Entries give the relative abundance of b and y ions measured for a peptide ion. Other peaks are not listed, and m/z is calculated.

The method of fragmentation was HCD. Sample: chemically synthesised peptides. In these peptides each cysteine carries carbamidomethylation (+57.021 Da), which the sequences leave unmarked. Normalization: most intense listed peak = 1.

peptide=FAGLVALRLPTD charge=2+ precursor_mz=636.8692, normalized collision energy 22
219.113 0.36 (b2)
276.134 0.50 (b3)
332.145 0.93 (y3)
389.218 0.71 (b4)
445.229 0.29 (y4)
488.287 0.71 (b5)
559.324 0.21 (b6)
601.330 0.36 (y5)
672.408 0.07 (b7)
714.414 0.43 (y6)
785.452 1.00 (y7)
828.509 0.14 (b8)
884.520 0.79 (y8)
941.593 0.21 (b9)
1054.625 0.21 (y10)

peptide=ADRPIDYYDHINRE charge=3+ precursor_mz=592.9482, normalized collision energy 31
187.071 0.03 (b2)
304.162 0.02 (y2)
334.672 0.56 (b6(2+))
343.172 0.11 (b3)
392.191 0.14 (y6(2+))
416.203 0.03 (b7(2+))
418.204 0.32 (y3)
473.723 0.11 (y7(2+))
531.289 0.54 (y4)
553.309 0.06 (b5)
555.254 0.28 (y8(2+))
612.768 0.03 (y9(2+))
623.778 0.14 (b10(2+))
668.347 1.00 (y5)
680.320 0.02 (b11(2+))
717.836 0.10 (y11(2+))
737.341 0.02 (b12(2+))
783.374 0.29 (y6)
831.400 0.31 (b7)
946.438 0.07 (y7)
994.463 0.06 (b8)
1109.490 0.34 (b9)

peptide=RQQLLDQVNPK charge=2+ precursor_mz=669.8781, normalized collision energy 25
147.113 0.06 (y1)
244.166 1.00 (y2)
285.167 0.02 (b2)
358.208 0.25 (y3)
413.226 0.02 (b3)
441.743 0.03 (b7(2+))
457.277 0.03 (y4)
491.277 0.05 (b8(2+))
526.310 0.04 (b4)
548.299 0.03 (b9(2+))
585.336 0.32 (y5)
596.825 0.02 (b10(2+))
639.394 0.10 (b5)
700.362 0.05 (y6)
754.421 0.45 (b6)
813.446 0.02 (y7)
882.479 0.15 (b7)
981.548 0.31 (b8)
1095.591 0.83 (b9)
1182.648 0.03 (y10)

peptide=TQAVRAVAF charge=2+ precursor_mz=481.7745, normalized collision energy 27
166.086 0.43 (y1)
230.114 0.36 (b2)
237.123 0.19 (y2)
301.151 0.08 (b3)
314.182 0.08 (b6(2+))
363.716 0.06 (b7(2+))
431.251 0.02 (y8(2+))
563.330 0.07 (y5)
627.357 0.09 (b6)
662.398 0.15 (y6)
726.426 0.25 (b7)
733.436 1.00 (y7)
797.463 0.22 (b8)
861.494 0.03 (y8)

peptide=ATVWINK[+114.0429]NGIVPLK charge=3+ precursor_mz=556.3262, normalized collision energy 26
147.113 0.11 (y1)
173.092 0.22 (b2)
260.197 0.03 (y2)
357.250 0.70 (y3)
370.737 0.01 (y7(2+))
456.318 0.25 (y4)
458.240 0.10 (b4)
464.256 0.02 (b7(2+))
491.806 0.08 (y8(2+))
521.277 0.02 (b8(2+))
548.827 0.24 (y9(2+))
569.402 0.05 (y5)
571.324 0.05 (b5)
605.369 0.40 (y10(2+))
626.424 0.20 (y6)
685.367 0.04 (b6)
698.409 1.00 (y11(2+))
704.391 0.02 (b12(2+))
740.466 0.20 (y7)
747.943 0.54 (y12(2+))
798.467 0.06 (y13(2+))
927.505 0.03 (b7)
982.604 0.04 (y8)
1096.647 0.12 (y9)
1209.731 0.06 (y10)

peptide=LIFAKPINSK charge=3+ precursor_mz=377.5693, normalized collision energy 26
147.113 0.05 (y1)
227.175 0.13 (b2)
234.145 0.06 (y2)
279.666 0.04 (y5(2+))
343.713 0.19 (y6(2+))
348.188 0.14 (y3)
379.232 0.09 (y7(2+))
452.766 0.84 (y8(2+))
461.272 0.04 (y4)
509.308 0.17 (y9(2+))
558.325 1.00 (y5)
686.420 0.25 (y6)
757.457 0.21 (y7)
904.525 0.04 (y8)

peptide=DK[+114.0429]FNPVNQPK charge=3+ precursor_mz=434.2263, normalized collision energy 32
147.113 0.16 (y1)
244.166 0.85 (y2)
253.124 0.05 (b3(2+))
341.698 0.42 (y6(2+))
358.172 0.16 (b2)
372.224 0.06 (y3)
486.267 1.00 (y4)
505.241 0.28 (b3)
585.336 0.32 (y5)
619.283 0.42 (b4)
682.388 0.68 (y6)
716.336 0.09 (b5)

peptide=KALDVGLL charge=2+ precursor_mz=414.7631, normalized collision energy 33
132.102 1.00 (y1)
200.139 0.02 (b2)
245.186 0.11 (y2)
302.207 0.04 (y3)
313.223 0.12 (b3)
428.250 0.30 (b4)
527.319 0.09 (b5)
584.340 0.62 (b6)
697.424 0.26 (b7)

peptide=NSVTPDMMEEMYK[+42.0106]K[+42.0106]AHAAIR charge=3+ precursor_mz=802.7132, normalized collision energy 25
175.119 0.04 (y1)
202.082 0.11 (b2)
301.151 0.23 (b3)
359.240 0.02 (y3)
402.198 0.19 (b4)
430.277 0.03 (y4)
567.336 0.05 (y5)
638.373 0.04 (y6)
701.369 0.01 (y11(2+))
765.890 0.03 (y12(2+))
808.479 0.03 (y7)
831.411 0.04 (y13(2+))
896.931 0.06 (y14(2+))
954.444 0.04 (y15(2+))
978.584 0.03 (y8)
1002.971 1.00 (y16(2+))
1053.495 0.69 (y17(2+))
1103.029 0.20 (y18(2+))
1141.648 0.03 (y9)
1272.688 0.02 (y10)

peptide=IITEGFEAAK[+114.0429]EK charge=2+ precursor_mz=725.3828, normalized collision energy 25
147.113 0.04 (y1)
227.175 0.43 (b2)
276.155 0.05 (y2)
328.223 0.14 (b3)
457.266 0.05 (b4)
497.254 0.03 (y8(2+))
514.287 0.02 (b5)
518.293 0.11 (y3)
561.775 0.03 (y9(2+))
589.330 0.13 (y4)
612.299 0.67 (y10(2+))
660.367 0.20 (y5)
661.356 0.08 (b6)
668.841 0.16 (y11(2+))
789.410 0.27 (y6)
790.398 0.08 (b7)
861.435 0.04 (b8)
932.472 0.02 (b9)
936.479 0.18 (y7)
993.500 0.61 (y8)
1122.543 0.29 (y9)
1174.610 0.02 (b10)
1223.590 1.00 (y10)
1303.653 0.02 (b11)
1336.674 0.03 (y11)